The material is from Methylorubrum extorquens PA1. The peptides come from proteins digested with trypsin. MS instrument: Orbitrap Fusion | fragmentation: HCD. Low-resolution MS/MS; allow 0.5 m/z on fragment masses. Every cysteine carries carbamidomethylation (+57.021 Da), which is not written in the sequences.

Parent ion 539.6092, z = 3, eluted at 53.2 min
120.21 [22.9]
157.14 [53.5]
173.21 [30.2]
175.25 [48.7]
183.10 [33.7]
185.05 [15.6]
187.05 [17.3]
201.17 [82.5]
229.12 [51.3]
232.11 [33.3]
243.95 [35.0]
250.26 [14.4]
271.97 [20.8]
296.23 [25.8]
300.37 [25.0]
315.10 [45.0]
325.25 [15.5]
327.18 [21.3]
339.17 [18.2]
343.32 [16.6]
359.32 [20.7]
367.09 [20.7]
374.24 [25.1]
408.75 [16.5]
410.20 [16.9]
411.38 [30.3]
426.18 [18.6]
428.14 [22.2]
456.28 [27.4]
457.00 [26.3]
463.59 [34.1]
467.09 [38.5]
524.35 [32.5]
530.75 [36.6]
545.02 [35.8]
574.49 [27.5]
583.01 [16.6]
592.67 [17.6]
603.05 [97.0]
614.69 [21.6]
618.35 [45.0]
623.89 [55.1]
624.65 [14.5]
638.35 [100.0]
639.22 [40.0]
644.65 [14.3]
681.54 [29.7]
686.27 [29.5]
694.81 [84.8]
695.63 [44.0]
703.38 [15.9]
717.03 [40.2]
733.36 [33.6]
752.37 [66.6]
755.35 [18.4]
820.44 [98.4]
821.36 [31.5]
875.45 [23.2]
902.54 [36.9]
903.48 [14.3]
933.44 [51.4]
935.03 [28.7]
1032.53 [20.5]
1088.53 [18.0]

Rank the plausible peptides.
1. LDLAGDVISDEDKAR (confidence 0.99)

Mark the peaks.
157.14 [y(1)-H2O]; 175.25 [y(1)]; 201.17 [a(2)]; 229.12 [b(2)]; 374.24 [y(3)]; 426.18 [y(12)+++]; 463.59 [y(13)+++]; 467.09 [y(8)++]; 574.49 [y(10)++]; 603.05 [y(11)++]; 618.35 [y(5)]; 638.35 [y(12)++]; 694.81 [y(13)++]; 733.36 [y(6)]; 752.37 [y(14)++]; 820.44 [y(7)]; 821.36 [y(7) M+1]; 933.44 [y(8)]; 1032.53 [y(9)]

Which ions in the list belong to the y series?
y1, y3, y5, y6, y7, y8, y9, y10, y11, y12, y13 and y14.